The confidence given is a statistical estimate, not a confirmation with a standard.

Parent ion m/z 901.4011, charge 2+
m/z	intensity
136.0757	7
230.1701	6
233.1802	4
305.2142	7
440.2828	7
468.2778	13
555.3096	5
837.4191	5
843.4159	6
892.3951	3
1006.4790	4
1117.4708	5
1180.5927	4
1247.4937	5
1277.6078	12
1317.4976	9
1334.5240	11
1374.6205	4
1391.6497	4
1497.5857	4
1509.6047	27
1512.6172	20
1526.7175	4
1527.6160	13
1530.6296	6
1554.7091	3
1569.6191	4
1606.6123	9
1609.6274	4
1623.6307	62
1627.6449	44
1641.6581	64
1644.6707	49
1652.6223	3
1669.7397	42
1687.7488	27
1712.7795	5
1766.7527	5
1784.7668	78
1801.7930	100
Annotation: {"y11": 1247.4937, "y12": 1334.5240, "b1": 468.2778, "b2": 555.3096, "b6": 843.4159, "b7": 1006.4790, "b9": 1277.6078, "b10": 1391.6497, "b11": 1554.7091, "b12": 1669.7397, "y12-NH3": 1317.4976, "b10-NH3": 1374.6205, "a1": 440.2828, "a11": 1526.7175, "prec-H2O 2+": 892.3951, "prec": 1801.7930, "imm Y": 136.0757, "cleaved tag": 305.2142}
Call: (tmtpro)-YSSGGSYRDNYDN
Match probability: 99%
Modifications: a TMTpro tag on the N-terminus; Elemental formula: C70[13C]7H109N19[15N]2O29; Monoisotopic mass: 1800.7876 Da; Precursor error: +0.0 ppm; Matched intensity: 36%; Protein match: RNA-binding protein 3-like isoform X1 (LOC103051736, A0A9F5INW7); Species: Python bivittatus; Measured neutral mass: 1800.788 Da; Order not shown by the fragments: S3-S6, R8-D9

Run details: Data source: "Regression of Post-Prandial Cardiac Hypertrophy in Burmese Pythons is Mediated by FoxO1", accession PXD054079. The sample originates from Python bivittatus. Protease used: trypsin. Which instrument? Q Exactive HF-X. Peaks come from MaxQuant's processed lists, in which most multiply charged fragments are given as 1+.